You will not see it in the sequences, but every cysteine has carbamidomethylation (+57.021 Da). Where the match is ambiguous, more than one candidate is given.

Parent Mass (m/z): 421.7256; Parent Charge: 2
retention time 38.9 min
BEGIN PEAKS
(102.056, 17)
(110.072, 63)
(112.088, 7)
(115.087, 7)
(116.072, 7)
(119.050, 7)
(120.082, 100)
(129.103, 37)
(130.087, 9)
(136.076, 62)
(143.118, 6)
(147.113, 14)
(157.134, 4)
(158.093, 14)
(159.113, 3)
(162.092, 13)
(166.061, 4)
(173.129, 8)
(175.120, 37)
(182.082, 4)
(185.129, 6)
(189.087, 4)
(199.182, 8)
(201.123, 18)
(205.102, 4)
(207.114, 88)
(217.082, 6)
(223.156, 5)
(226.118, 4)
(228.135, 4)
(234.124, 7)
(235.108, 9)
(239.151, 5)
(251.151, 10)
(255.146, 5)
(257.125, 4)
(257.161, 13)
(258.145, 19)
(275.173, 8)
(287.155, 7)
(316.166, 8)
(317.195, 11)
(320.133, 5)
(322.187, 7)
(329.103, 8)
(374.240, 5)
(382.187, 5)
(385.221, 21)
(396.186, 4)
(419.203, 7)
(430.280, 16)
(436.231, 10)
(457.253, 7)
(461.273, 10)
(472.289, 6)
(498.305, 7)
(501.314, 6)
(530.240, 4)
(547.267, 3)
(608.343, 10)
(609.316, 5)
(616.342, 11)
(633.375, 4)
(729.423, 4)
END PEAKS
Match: SFFSVQK
Probability correct: 99%
Alternative assignments: n/a
Formula: C40H59N9O11
Calculated monoisotopic mass: 841.4334 Da
Precursor error: +3.8 ppm
Bonds covered: 5 of 6
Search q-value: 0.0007
Protein: Polysaccharide biosynthesis protein C-terminal domain-containing protein (HMPREF9195_00276, A0AA87NTB0)
Observed mass: 841.437 Da
Stretches of unproven order: S1-F2
Fragment assignments:
* 120.082 = imm(F)
* 207.114 = a2
* 129.103 = y1-18
* 258.145 = y2-17
* 147.113 = y1
* 257.161 = y2-18
* 608.343 = y5
* 461.273 = y4
* 130.087 = y1-17
* 235.108 = b2
* 275.173 = y2
* 374.240 = y3

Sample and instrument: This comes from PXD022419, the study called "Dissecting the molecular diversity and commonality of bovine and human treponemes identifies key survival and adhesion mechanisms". The sample: material: cell pellet. Digested with trypsin. Instrument for these spectra: Q Exactive.